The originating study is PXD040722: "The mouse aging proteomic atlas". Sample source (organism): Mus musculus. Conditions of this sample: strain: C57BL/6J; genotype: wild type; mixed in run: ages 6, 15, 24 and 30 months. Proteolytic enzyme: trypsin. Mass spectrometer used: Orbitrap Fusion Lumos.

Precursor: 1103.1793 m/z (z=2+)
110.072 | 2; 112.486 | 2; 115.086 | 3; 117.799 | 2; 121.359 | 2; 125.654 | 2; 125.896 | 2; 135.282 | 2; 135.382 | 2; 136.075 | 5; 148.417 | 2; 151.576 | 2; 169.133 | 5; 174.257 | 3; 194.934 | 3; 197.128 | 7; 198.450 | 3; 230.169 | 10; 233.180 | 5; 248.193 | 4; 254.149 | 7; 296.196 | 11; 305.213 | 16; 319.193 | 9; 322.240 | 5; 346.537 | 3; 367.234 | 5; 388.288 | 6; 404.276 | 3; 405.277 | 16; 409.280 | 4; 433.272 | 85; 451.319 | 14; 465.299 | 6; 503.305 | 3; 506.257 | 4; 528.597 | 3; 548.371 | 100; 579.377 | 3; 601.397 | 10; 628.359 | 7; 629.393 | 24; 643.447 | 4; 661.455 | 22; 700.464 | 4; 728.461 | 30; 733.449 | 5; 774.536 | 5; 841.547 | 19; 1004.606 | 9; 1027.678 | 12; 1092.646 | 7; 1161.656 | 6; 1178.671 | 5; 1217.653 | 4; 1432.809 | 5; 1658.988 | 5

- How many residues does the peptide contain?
  The peptide is 15 residues long.

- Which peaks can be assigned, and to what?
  [(136.08, "imm. Y"), (169.13, "internal PV-CO"), (197.13, "internal PV"), (254.15, "internal PGV"), (296.20, "internal PVV"), (305.21, "cleaved tag"), (367.23, "internal PGVI"), (405.28, "a(1)"), (409.28, "internal PVVI"), (433.27, "b(1)"), (451.32, "y(1)"), (548.37, "y(2)"), (601.40, "a(3)"), (629.39, "b(3)"), (643.45, "y(3)-H2O"), (661.46, "y(3)"), (700.46, "a(4)"), (728.46, "b(4)"), (774.54, "y(4)"), (841.55, "b(5)"), (1004.61, "b(6)"), (1027.68, "y(7)"), (1178.67, "b(8)"), (1658.99, "y(13)-NH3")]

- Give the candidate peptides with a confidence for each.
  (+304.21)-QPVVIYSSPGVILPK(+304.21)
Estimated confidence: 0.99

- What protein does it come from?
  Carnitine O-acetyltransferase (Crat, P47934), residues 112 to 126.

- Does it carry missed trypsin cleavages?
  No site was missed.

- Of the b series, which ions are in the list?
  b1, b3, b4, b5, b6 and b8.